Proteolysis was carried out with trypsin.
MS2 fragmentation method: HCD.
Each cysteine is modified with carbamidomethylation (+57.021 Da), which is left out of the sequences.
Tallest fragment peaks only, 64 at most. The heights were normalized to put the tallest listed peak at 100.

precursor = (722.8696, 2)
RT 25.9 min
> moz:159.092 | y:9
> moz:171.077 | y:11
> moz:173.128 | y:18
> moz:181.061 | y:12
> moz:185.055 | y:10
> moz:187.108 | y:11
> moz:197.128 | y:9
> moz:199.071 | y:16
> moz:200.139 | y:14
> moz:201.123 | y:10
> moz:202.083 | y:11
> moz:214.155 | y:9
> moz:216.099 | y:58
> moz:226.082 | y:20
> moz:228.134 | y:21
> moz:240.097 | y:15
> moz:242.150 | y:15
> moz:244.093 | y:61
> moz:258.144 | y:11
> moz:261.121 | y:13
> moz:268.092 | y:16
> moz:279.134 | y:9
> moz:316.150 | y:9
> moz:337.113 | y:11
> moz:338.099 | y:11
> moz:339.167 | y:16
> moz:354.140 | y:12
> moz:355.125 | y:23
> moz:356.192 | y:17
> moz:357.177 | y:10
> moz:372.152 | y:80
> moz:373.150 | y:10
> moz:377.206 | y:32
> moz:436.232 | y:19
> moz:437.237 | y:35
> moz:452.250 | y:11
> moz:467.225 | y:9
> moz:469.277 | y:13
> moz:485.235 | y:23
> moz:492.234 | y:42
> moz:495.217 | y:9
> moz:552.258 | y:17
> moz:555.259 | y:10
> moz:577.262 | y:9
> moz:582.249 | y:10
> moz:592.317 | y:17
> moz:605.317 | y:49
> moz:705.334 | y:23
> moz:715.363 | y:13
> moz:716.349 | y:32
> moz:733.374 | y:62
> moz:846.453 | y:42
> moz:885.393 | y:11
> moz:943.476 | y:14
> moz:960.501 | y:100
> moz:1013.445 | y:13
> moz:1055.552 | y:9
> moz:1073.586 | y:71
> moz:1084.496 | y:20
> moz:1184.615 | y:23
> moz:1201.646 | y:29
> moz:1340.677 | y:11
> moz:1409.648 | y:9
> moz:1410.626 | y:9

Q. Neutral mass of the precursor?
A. With 1.00728 as the proton mass, (m/z − 1.00728) × 2 = 1443.725 Da.

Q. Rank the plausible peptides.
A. NEQLNIQLDTEK
Confidence in the match: 99%
Runners-up: none close

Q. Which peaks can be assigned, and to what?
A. 960.501 is y8 | 372.152 is b3 | 1073.586 is y9 | 733.374 is y6 | 244.093 is b2 | 216.099 is a2 | 605.317 is y5 | 492.234 is y4 | 846.453 is y7 | 716.349 is y6-NH3 | 377.206 is y3 | 1201.646 is y10 | 485.235 is b4 | 355.125 is b3-NH3 | 1184.615 is y10-NH3 | 228.134 is internal-LN | 226.082 is b2-H2O | 356.192 is internal-QLN | 592.317 is y10-H2O++ | 242.150 is internal-QL | 943.476 is y8-NH3 | 200.139 is internal-LN-CO | 469.277 is internal-QLNI | 715.363 is y6-H2O | 354.140 is b3-H2O | 258.144 is y2-H2O | 582.249 is b5-NH3 | 357.177 is internal-QLD | 214.155 is internal-QL-CO | 467.225 is b4-H2O

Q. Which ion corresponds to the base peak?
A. m/z 960.501 is assigned as y8, that is, the last 8 residues (NIQLDTEK), charge 1+.

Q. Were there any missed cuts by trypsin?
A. Missed cleavages: none.